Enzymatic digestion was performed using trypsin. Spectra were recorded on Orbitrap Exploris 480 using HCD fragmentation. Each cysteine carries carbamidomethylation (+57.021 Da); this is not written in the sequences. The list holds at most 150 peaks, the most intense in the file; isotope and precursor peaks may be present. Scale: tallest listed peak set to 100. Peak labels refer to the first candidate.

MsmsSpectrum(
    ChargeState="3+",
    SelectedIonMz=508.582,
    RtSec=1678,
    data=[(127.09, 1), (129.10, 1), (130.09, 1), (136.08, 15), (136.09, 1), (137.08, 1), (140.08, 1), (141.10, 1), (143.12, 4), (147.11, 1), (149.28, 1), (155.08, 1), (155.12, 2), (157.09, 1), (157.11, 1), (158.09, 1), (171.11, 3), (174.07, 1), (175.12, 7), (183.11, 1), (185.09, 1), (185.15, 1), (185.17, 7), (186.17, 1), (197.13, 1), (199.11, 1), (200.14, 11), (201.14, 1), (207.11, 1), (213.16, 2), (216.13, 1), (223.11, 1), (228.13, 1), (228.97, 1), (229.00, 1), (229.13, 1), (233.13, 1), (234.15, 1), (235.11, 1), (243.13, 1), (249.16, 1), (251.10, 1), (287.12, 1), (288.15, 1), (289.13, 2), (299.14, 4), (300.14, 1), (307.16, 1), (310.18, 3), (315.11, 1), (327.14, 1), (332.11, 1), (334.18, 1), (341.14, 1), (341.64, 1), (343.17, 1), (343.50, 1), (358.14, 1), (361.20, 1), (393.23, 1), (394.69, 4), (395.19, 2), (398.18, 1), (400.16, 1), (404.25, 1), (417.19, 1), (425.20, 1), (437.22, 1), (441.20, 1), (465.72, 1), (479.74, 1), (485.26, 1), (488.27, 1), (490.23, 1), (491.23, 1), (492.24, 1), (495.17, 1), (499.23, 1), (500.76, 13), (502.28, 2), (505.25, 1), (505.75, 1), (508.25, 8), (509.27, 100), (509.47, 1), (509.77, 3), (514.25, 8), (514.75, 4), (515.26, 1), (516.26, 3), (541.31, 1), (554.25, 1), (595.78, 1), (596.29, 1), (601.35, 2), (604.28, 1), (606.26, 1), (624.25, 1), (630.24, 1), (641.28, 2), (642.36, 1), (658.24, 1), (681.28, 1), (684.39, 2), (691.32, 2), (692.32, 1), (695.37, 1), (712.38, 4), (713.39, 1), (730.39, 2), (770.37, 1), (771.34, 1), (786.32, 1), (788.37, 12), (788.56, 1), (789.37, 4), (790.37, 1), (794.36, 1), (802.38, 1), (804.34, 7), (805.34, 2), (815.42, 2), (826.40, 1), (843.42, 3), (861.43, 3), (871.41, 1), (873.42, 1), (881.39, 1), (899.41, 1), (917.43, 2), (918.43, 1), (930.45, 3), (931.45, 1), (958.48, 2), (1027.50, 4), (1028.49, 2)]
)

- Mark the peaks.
  129.10 y1-H2O+, 130.09 y1-NH3+, 136.08 Imm-Y, 137.08 Imm-Y isotope, 143.12 a2+, 147.11 y1+, 171.11 b2+, 216.13 y2-H2O+, 234.15 y2+, 315.11 int. PGC, 334.18 b3+, 404.25 y4+, 437.22 y8++, 465.72 y9++, 505.25 y10-H2O++, 505.75 y10-H2O++ isotope, 514.25 y10++, 514.75 y10++ isotope, 515.26 y10++ 2nd isotope, 541.31 y5+, 595.78 y11++, 596.29 y11++ isotope, 642.36 y6+, 873.42 y8+, 930.45 y9+, 931.45 y9+ isotope, 1027.50 y10+, 1028.49 y10+ isotope

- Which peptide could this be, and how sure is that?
  VAYYPGCATHGLSK
Reliability: high
Further peaks fit a co-eluting peptide: RMEVPVMR, 2+, precursor 509.27. Ions: 175.12 y1+, 288.15 b2+, 417.19 b3+, 502.28 y4+, 516.26 b4+, 601.35 y5+, 712.38 b6+, 730.39 y6+, 843.42 b7+, 861.43 y7+